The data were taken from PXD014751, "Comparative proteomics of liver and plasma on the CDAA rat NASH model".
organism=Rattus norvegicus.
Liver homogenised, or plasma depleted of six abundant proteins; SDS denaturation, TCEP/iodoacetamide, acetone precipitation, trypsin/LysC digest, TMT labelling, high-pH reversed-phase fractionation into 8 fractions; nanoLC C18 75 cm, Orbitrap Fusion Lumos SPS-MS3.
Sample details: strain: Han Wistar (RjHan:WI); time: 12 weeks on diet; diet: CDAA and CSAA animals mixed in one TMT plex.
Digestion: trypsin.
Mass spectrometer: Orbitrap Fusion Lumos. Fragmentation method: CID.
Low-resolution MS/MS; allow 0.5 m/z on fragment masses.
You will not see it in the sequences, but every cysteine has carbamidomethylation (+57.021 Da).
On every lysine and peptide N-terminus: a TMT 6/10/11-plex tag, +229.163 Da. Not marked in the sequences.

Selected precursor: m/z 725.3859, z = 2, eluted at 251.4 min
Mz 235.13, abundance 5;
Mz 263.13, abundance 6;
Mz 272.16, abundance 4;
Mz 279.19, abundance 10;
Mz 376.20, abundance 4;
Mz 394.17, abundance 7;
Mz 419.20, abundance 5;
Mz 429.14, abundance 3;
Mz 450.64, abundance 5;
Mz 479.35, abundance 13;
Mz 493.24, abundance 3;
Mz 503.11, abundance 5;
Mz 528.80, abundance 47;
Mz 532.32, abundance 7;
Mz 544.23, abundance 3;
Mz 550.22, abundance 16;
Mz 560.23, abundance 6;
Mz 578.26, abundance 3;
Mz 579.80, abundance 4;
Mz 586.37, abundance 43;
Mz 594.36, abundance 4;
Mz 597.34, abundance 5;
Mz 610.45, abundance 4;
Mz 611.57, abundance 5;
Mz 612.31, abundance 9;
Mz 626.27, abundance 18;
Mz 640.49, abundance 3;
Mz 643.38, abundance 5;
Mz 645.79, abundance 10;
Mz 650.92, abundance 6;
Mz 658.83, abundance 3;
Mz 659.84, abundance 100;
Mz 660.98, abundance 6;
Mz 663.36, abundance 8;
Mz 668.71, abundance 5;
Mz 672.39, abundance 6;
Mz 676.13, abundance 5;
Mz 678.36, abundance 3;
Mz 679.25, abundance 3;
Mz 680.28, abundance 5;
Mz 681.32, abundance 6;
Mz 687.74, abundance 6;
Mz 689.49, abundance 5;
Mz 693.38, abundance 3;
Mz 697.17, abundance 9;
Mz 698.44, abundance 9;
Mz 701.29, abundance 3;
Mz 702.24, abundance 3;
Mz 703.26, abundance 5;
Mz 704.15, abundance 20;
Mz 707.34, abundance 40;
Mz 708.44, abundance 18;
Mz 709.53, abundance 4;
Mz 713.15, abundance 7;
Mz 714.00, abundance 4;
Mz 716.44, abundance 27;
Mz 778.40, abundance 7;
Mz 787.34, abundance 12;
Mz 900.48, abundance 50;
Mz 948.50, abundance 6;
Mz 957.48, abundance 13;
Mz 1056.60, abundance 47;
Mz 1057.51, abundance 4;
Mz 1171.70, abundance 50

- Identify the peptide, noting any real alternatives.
  VDVEDLGVDFL
Probability correct: 0.99

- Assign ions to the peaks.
  279.19 -> y2 +FL, 394.17 -> y3 +D, 493.24 -> y4 +V, 550.22 -> y5 +G, 663.36 -> y6 +L, 778.40 -> y7 +D, 672.39 -> b4, 787.34 -> b5 +D, 900.48 -> b6 +L, 957.48 -> b7 +G, 1056.60 -> b8 +V, 1171.70 -> b9 +D, 376.20 -> y3-H2O, 532.32 -> y5-H2O, 716.44 -> p-H2O^2+, 1057.51 -> b8 iso1